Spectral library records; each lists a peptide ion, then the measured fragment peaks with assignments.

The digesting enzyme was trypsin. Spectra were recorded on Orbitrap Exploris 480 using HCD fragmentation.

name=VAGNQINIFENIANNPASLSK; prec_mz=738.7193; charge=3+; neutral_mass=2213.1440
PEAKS
	101.070 | 103 = Imm-Q
	102.055 | 155 = Imm-E
	104.053 | 215
	120.081 | 705 = Imm-F
	129.102 | 366 = y1-H2O
	136.075 | 126
	143.118 | 235 = a2
	147.113 | 318 = y1
	171.113 | 245 = b2
	200.139 | 179 = a3
	201.122 | 109 = internal-SL
	228.135 | 159 = b3
	230.113 | 112
	234.145 | 177 = y2
	244.093 | 102 = internal-EN
	261.126 | 163
	277.116 | 115 = internal-FE
	391.162 | 143 = internal-FEN
	470.236 | 115 = b5
	522.232 | 128
	527.335 | 148
	544.298 | 312
	566.288 | 109 = b6-NH3
	583.318 | 131 = b6
	587.805 | 116
	593.316 | 150
	602.352 | 394 = y6
	603.342 | 121
	621.307 | 288
	649.349 | 97
	653.323 | 175
	657.349 | 100
	675.370 | 120
	697.363 | 186 = b7
	698.357 | 113
	706.907 | 110
	716.391 | 177 = y7
	720.374 | 261
	721.368 | 254
	722.356 | 99
	729.379 | 395
	736.382 | 259
	740.371 | 119
	793.417 | 180 = b8-NH3
	810.442 | 319 = b8
	816.441 | 104
	830.438 | 466 = y8
	873.442 | 562
	877.457 | 147
	880.435 | 265
	901.473 | 999 = y9
	922.518 | 109
	958.528 | 103
	972.498 | 213
	1014.557 | 125 = y10
	1073.567 | 200
	1086.548 | 158 = b10
	1087.580 | 291
	1106.617 | 179
	1128.592 | 123 = y11
	1174.606 | 155
	1183.576 | 151 = b11-NH3
	1200.597 | 277 = b11
	1257.635 | 106 = y12
END
Conf.: firm